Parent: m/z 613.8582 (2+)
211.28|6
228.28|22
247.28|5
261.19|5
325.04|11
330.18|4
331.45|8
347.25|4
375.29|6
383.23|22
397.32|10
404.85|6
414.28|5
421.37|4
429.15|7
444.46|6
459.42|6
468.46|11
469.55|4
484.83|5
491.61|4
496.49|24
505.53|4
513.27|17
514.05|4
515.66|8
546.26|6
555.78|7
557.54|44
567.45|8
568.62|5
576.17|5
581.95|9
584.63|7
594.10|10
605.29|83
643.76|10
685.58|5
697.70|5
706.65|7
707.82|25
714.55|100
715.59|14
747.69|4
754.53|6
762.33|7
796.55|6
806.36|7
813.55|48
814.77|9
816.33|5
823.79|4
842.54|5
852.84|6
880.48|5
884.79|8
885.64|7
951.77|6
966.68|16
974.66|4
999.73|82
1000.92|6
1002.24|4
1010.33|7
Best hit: INN(+0.98)AVAQALLAK
Match confidence: 0.85
Modifications: deamidation on N3
Formula: C54H95N15O17
Monoisotopic mass: 1225.7030 Da
Explained intensity: 64%
Cleavages seen: 9 of 11
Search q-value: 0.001
Observed mass: 1225.702 Da
Order taken from the database: L10-K12
Fragment matches: [(211.28, "b2-17"), (228.28, "b2"), (331.45, "y3"), (397.32, "b4-17"), (414.28, "b4"), (444.46, "y4"), (496.49, "b5-17"), (513.27, "b5"), (515.66, "y5"), (557.54, "y11^2"), (567.45, "b6-17"), (584.63, "b6"), (605.29, "prec-18^2"), (643.76, "y6"), (714.55, "y7"), (715.59, "y7 13C"), (796.55, "y8-17"), (813.55, "y8"), (884.79, "y9"), (999.73, "y10"), (1000.92, "y10 13C")]

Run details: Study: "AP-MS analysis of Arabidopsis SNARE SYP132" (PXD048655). Material from Arabidopsis thaliana was analysed. Conditions of this sample: material: plasma membrane fraction, GFP-trap co-immunoprecipitate. Protease used: trypsin. These are CID spectra acquired on LTQ Orbitrap Elite. Fragment m/z values are accurate only to about 0.5.